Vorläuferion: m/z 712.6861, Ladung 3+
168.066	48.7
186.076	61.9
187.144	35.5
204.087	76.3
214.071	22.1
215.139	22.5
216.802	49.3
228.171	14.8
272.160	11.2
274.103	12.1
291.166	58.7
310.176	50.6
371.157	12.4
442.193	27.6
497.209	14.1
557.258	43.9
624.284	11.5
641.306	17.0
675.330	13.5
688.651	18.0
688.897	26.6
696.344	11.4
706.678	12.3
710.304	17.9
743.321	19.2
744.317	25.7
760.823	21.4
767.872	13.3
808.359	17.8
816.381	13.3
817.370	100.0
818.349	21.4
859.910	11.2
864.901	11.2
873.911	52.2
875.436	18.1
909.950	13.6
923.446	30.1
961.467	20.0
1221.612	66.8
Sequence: LTGDSKTQEETRDGDIVKGS (0.90)
Cleavages seen: 7 of 19; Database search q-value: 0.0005; Order not fixed by the main ion series: L1-T2, S5-K6, T7-D15, K18-S20
Explained peaks:
168.066	48.7 (?)
186.076	61.9 (?)
187.144	35.5 (a2)
204.087	76.3 (?)
214.071	22.1 (?)
215.139	22.5 (b2)
216.802	49.3 (?)
228.171	14.8 (?)
272.160	11.2 (b3)
274.103	12.1 (internal TGD)
291.166	58.7 (y3)
310.176	50.6 (?)
371.157	12.4 (?)
442.193	27.6 (?)
497.209	14.1 (?)
557.258	43.9 (?)
624.284	11.5 (?)
641.306	17.0 (y18+++)
675.330	13.5 (?)
688.651	18.0 (?)
688.897	26.6 (?)
696.344	11.4 (?)
706.678	12.3 (parent-H2O+++)
710.304	17.9 (?)
743.321	19.2 (?)
744.317	25.7 (?)
760.823	21.4 (?)
767.872	13.3 (y14++)
808.359	17.8 (b15-H2O++)
816.381	13.3 (?)
817.370	100.0 (b15++)
818.349	21.4 (?)
859.910	11.2 (?)
864.901	11.2 (b16-H2O++)
873.911	52.2 (b16++)
875.436	18.1 (y16++)
909.950	13.6 (?)
923.446	30.1 (b17++)
961.467	20.0 (y18++)
1221.612	66.8 (?)

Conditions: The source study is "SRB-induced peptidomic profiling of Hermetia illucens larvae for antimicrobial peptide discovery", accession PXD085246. This one is from Hermetia illucens. Sample conditions: material: whole larvae; time: fifth-instar larvae, 24 h after challenge; treatment: untreated control; extract: 8 M urea lysate, ultrafiltration filtrate (peptides). No protease was used to prepare these peptides. Fragment spectra were generated by HCD and measured on Q Exactive HF-X.